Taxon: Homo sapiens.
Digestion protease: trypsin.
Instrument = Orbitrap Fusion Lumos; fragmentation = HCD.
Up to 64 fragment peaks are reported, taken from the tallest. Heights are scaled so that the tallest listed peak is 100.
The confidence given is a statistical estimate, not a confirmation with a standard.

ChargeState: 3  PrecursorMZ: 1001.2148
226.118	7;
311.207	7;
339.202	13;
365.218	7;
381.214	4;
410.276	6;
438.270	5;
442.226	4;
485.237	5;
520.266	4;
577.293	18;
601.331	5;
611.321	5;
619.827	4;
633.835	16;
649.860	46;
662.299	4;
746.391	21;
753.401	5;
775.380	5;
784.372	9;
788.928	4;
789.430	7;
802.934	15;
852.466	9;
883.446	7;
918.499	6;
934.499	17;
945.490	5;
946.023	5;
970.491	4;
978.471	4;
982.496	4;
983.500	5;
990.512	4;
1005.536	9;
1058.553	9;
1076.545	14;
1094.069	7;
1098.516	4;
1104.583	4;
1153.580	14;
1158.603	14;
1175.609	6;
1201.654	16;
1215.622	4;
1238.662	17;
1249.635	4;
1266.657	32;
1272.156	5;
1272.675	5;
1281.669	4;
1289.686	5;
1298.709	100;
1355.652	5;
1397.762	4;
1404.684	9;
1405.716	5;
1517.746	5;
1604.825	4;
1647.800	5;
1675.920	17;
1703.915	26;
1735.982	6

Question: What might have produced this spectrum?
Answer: HRFEVDVVGNIPAGLVPPVAPNTQLFSK (99%)

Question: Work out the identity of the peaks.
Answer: {"internal PAG": 226.118, "internal IPAG": 339.202, "internal PPVA": 365.218, "y3": 381.214, "internal PAGLV": 438.270, "b7++": 442.226, "b9++": 520.266, "b10++": 577.293, "y11++": 601.331, "b11++": 633.835, "y12++": 649.860, "b14++": 746.391, "b6": 784.372, "b15++": 802.934, "b16++": 852.466, "b7": 883.446, "y8": 934.499, "b8": 982.496, "b8 iso1": 983.500, "y9": 1005.536, "y10": 1104.583, "b10": 1153.580, "y11": 1201.654, "a11": 1238.662, "b11-NH3": 1249.635, "b11": 1266.657, "y25-NH3++": 1272.675, "y12-NH3": 1281.669, "y12": 1298.709, "y13": 1397.762, "b15": 1604.825, "a16": 1675.920, "b16": 1703.915, "y17": 1735.982}

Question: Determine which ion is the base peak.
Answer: The ion at m/z 1298.709 is y12, corresponding to the last 12 residues (PPVAPNTQLFSK), charge 1+.

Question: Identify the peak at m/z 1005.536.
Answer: The annotation at m/z 1005.536 is y9, which stands for the last 9 residues (APNTQLFSK), charge 1+.